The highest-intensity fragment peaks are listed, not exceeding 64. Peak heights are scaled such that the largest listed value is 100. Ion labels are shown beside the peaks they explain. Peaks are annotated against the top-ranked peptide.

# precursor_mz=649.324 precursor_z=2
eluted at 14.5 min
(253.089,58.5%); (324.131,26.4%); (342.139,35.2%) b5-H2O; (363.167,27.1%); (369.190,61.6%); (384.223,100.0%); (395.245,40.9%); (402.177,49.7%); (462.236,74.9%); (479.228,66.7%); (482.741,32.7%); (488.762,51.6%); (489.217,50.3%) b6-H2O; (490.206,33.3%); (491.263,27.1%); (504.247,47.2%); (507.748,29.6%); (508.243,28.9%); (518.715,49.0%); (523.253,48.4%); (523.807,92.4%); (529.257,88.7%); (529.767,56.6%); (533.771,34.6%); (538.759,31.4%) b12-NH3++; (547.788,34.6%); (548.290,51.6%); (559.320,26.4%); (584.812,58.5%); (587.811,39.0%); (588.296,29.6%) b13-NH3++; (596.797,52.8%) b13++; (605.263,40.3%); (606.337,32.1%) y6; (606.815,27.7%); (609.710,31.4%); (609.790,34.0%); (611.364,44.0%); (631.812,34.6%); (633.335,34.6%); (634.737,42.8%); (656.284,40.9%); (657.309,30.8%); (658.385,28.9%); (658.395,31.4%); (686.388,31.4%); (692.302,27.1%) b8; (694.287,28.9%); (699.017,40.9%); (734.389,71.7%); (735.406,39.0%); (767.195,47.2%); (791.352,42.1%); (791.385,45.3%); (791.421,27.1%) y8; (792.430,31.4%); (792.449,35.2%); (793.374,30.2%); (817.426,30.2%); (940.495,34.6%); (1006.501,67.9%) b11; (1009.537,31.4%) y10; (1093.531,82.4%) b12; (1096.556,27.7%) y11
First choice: SGGSAFGQVKSSVS - confident
Chemical formula: C54H88N16O21
Monoisotopic mass: 1296.6310 Da
Share of listed intensity explained: 18%
Bond coverage: 7 of 13
Order taken from the database: S1-G3, A5-F6, G7-Q8, V9-S11

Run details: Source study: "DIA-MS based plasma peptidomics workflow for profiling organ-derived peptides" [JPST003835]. organism=Mus musculus. Sample conditions: material: muscle; extract: endogenous peptide extract. No protease was added before measurement. Spectrometer: timsTOF HT.